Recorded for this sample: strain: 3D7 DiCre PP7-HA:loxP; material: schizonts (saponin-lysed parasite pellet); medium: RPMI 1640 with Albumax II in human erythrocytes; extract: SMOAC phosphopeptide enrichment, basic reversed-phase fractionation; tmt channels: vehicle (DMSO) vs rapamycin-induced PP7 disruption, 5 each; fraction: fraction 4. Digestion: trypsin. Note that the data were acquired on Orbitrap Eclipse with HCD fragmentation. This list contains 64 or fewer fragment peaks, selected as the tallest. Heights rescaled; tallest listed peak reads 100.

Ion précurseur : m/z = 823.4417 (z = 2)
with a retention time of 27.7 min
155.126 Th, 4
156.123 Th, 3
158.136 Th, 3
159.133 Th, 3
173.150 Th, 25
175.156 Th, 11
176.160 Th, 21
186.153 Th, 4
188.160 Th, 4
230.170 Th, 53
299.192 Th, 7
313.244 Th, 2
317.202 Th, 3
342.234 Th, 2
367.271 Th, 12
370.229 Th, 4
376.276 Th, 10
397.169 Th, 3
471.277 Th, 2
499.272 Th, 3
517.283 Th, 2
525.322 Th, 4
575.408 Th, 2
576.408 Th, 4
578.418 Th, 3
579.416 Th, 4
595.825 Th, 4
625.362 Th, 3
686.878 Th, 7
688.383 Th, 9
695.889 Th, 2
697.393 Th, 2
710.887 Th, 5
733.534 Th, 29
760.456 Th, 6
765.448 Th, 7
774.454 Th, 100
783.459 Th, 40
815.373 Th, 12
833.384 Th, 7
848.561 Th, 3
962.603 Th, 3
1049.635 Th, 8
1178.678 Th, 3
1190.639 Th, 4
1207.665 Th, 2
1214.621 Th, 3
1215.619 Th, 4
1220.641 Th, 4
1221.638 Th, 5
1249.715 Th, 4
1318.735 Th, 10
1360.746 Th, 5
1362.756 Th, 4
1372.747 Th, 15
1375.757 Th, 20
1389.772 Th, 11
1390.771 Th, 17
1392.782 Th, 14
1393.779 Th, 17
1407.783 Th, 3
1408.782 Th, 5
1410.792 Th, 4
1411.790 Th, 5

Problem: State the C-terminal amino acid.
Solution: Lysine [K].

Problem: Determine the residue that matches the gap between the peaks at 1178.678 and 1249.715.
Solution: The difference is 71.037, which corresponds to alanine (A), residue mass 71.037.

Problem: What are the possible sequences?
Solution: (+229.16)-S(+79.97)AESNDK(+229.16)K(+229.16)
Estimated confidence: high
Not ruled out: none

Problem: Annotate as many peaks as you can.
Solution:
- y1, 376.276
- y2, 733.534
- y3, 848.561
- y4, 962.603
- y5, 1049.635
- y5^2, 525.322
- y6, 1178.678
- y7, 1249.715
- y7^2, 625.362
- b1, 397.169
- b2-98, 370.229
- b3-98, 499.272
- b6-98, 815.373
- prec-98^2, 774.454
- whole tag, 230.170

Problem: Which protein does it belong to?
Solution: Uncharacterized protein (PF3D7_1445700, Q8IL16), residues 234 to 241.

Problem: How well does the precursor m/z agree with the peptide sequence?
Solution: Computed m/z 823.4419, giving -0.2 ppm error.

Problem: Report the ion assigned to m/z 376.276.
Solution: The peak at m/z 376.276 is assigned to y1, which represents the last residue (K), charge 1+.